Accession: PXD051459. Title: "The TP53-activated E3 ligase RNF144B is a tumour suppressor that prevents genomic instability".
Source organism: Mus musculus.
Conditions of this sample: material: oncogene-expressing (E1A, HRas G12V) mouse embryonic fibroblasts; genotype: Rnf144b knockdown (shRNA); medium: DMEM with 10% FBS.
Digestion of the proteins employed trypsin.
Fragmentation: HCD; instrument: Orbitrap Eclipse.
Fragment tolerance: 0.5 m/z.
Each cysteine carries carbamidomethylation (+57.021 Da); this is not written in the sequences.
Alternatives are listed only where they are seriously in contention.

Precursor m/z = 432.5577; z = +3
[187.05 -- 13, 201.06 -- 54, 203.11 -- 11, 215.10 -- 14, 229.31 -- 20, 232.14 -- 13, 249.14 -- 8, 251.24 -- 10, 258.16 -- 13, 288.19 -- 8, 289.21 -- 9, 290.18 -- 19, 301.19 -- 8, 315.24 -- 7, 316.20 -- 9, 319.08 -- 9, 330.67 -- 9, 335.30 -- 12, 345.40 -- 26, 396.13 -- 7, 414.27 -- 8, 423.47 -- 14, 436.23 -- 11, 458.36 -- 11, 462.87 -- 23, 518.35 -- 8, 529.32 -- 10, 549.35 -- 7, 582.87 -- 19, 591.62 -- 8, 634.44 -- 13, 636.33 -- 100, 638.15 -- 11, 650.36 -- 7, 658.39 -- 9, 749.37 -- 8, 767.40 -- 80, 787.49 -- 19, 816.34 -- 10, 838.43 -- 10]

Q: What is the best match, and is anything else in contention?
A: LEEHEEALLGR (confidence 99%)

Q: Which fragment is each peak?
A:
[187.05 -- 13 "unassigned", 201.06 -- 54 "unassigned", 203.11 -- 11 "unassigned", 215.10 -- 14 "a2+ or y2-NH3+", 229.31 -- 20 "unassigned", 232.14 -- 13 "y2+", 249.14 -- 8 "unassigned", 251.24 -- 10 "unassigned", 258.16 -- 13 "unassigned", 288.19 -- 8 "unassigned", 289.21 -- 9 "unassigned", 290.18 -- 19 "unassigned", 301.19 -- 8 "unassigned", 315.24 -- 7 "unassigned", 316.20 -- 9 "unassigned", 319.08 -- 9 "unassigned", 330.67 -- 9 "unassigned", 335.30 -- 12 "unassigned", 345.40 -- 26 "y3+", 396.13 -- 7 "unassigned", 414.27 -- 8 "unassigned", 423.47 -- 14 "unassigned", 436.23 -- 11 "unassigned", 458.36 -- 11 "y4+", 462.87 -- 23 "y8++", 518.35 -- 8 "y9-H2O++", 529.32 -- 10 "y5+", 549.35 -- 7 "unassigned", 582.87 -- 19 "y10-H2O++", 591.62 -- 8 "unassigned", 634.44 -- 13 "unassigned", 636.33 -- 100 "unassigned", 638.15 -- 11 "unassigned", 650.36 -- 7 "unassigned", 658.39 -- 9 "y6+", 749.37 -- 8 "b6-H2O+", 767.40 -- 80 "b6+", 787.49 -- 19 "y7+", 816.34 -- 10 "unassigned", 838.43 -- 10 "b7+"]